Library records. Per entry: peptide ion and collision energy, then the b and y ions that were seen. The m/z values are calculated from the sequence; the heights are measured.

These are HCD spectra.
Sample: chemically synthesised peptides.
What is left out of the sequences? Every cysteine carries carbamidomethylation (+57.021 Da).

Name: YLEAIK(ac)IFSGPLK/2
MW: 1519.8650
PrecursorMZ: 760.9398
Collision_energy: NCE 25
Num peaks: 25
147.11 7 y1
277.15 51 b2
357.25 8 y3
406.20 30 b3
414.27 26 y4
477.23 47 b4
501.30 25 y5
522.83 10 y9^2+
558.34 6 y10^2+
590.32 20 b5
622.87 21 y11^2+
648.37 47 y6
679.41 8 y12^2+
760.42 24 b6
761.46 73 y7
873.51 13 b7
931.56 100 y8
1020.58 8 b8
1044.65 47 y9
1107.61 6 b9
1115.68 54 y10
1164.63 2 b10
1244.72 59 y11
1357.81 3 y12
1374.77 3 b12

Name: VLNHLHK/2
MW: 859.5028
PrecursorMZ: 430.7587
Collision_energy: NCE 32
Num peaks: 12
147.11 96 y1
213.16 36 b2
284.17 74 y2
324.68 9 y5^2+
381.22 47 y6^2+
397.26 29 y3
464.26 9 b4
534.31 35 y4
577.35 24 b5
648.36 100 y5
714.40 13 b6
761.44 40 y6

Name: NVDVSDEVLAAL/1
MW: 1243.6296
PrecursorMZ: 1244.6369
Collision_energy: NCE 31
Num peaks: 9
214.12 62 b2
329.15 100 b3
428.21 49 b4
515.25 20 b5
630.27 19 b6
759.32 95 b7
858.38 87 b8
971.47 25 b9
1042.51 20 b10

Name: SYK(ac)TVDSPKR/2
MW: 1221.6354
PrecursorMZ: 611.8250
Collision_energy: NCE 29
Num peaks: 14
175.12 16 y1
251.10 12 b2
400.27 11 y3
401.72 1 y7^2+
421.21 43 b3
486.78 48 y8^2+
487.30 73 y4
522.26 9 b4
568.31 7 y9^2+
602.33 41 y5
701.39 41 y6
736.35 3 b6
802.44 100 y7
972.55 42 y8

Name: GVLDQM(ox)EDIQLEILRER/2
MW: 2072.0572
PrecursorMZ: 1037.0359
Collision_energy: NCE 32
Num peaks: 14
157.10 13 b2
175.12 67 y1
270.18 13 b3
304.16 20 y2
385.21 13 b4
585.35 100 y9^2+
642.87 20 y10^2+
686.43 27 y5
707.39 13 y11^2+
844.94 13 y13^2+
904.37 7 b8
928.56 7 y7
1056.62 7 y8
1169.70 47 y9

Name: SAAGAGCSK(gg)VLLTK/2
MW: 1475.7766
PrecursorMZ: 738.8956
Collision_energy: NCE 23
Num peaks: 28
147.11 20 y1
159.08 8 b2
230.11 8 b3
248.16 29 y2
287.14 8 b4
358.17 20 b5
361.24 22 y3
415.19 3 b6
474.33 17 y4
502.23 2 b10^2+
560.31 7 y9^2+
573.40 9 y5
575.22 3 b7
595.83 11 y10^2+
615.32 14 b12^2+
659.86 100 y12^2+
665.84 6 b13^2+
695.38 11 y13^2+
815.53 5 y6
902.57 15 y7
904.39 6 b9
1003.46 15 b10
1062.60 14 y8
1116.55 15 b11
1119.62 60 y9
1190.66 11 y10
1229.63 20 b12
1330.68 10 b13

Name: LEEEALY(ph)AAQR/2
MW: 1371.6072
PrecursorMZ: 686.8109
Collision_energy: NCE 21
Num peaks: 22
175.12 16 y1
243.13 52 b2
303.18 18 y2
372.18 24 b3
374.21 15 y3
401.19 5 y6^2+
436.70 6 y7^2+
445.25 33 y4
501.22 31 b4
565.75 46 y9^2+
572.26 39 b5
630.27 12 y10^2+
685.34 31 b6
688.28 100 y5
801.37 69 y6
872.40 68 y7
928.37 19 b7
999.41 10 b8
1001.45 27 y8
1070.44 10 b9
1130.49 38 y9
1198.50 9 b10

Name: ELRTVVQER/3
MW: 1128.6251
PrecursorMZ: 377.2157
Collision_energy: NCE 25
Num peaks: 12
175.12 12 y1
216.61 2 y3^2+
266.15 6 y4^2+
304.16 19 y2
432.22 100 y3
444.26 8 y7^2+
500.28 6 b4
500.80 6 y8^2+
531.29 41 y4
599.35 20 b5
630.36 1 y5
698.42 3 b6